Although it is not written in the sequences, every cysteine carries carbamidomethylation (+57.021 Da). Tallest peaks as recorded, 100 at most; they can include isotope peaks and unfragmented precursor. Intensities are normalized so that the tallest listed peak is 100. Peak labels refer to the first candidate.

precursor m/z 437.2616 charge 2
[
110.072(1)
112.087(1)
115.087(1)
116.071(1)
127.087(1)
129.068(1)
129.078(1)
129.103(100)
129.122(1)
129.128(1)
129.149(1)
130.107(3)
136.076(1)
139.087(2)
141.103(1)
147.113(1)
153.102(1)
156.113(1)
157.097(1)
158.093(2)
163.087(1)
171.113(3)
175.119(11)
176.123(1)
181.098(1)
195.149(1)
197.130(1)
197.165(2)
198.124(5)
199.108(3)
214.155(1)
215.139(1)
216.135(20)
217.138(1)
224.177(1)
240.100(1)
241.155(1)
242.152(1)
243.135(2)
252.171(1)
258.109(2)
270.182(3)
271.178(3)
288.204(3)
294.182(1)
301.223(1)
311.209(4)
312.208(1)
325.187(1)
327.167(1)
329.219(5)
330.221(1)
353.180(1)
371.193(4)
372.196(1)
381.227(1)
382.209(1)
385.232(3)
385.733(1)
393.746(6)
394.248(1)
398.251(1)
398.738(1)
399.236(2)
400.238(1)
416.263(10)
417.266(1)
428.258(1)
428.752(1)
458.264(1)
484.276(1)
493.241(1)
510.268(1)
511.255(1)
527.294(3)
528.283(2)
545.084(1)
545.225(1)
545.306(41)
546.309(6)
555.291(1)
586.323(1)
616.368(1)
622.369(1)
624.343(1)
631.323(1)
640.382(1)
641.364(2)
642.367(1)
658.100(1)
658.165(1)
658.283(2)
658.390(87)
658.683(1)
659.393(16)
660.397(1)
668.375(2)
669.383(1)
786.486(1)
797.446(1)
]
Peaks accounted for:
  658.39 y5
  545.31 y4
  216.14 b2
  659.39 y5 iso1
  175.12 y1
  416.26 y3
  546.31 y4 iso1
  393.75 y6^2
  329.22 b3
  198.12 b2-H2O
  371.19 internal IEQ
  311.21 b3-H2O
  271.18 y2-NH3
  385.23 y6-NH3^2
  527.29 y4-H2O
  199.11 b2-NH3
  288.20 y2
  158.09 y1-NH3
  399.24 y3-NH3
  641.36 y5-NH3
  258.11 internal EQ
  528.28 y4-NH3
  243.14 internal IE
  394.25 y6^2 iso1
  786.49 y6
  417.27 y3 iso1
  217.14 b2 iso1
  215.14 internal IE-CO
  240.10 internal EQ-H2O
  640.38 y5-H2O
  301.22 a3
  428.26 p-H2O^2
  353.18 internal IEQ-H2O
  428.75 p-NH3^2
  398.25 y3-H2O
  385.73 y6-NH3^2 iso1
  112.09 Imm-R-NH3
  484.28 internal IEQI
  214.16 internal QI-CO
  242.15 internal QI
  458.26 b4
  176.12 y1 iso1
  330.22 b3 iso1
  372.20 internal IEQ iso1
  660.40 y5 iso2
  400.24 y3-NH3 iso1
  642.37 y5-NH3 iso1
  586.32 b5
What it could be:
1. SKIEQIR: very strong, 99%
Mass error: +0.8 ppm; Matched intensity: 65%; Protein: Laminin subunit beta-3 (LAMB3, Q13751); Protein positions: 629-635; Neutral mass: 872.509 Da; Residues whose order the peaks leave open: none

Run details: The sample is from Homo sapiens. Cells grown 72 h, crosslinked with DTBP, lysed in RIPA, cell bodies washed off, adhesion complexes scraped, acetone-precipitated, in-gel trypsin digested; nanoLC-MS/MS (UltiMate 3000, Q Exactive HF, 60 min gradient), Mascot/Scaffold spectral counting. The digestion used trypsin. The spectra were recorded on Q Exactive HF.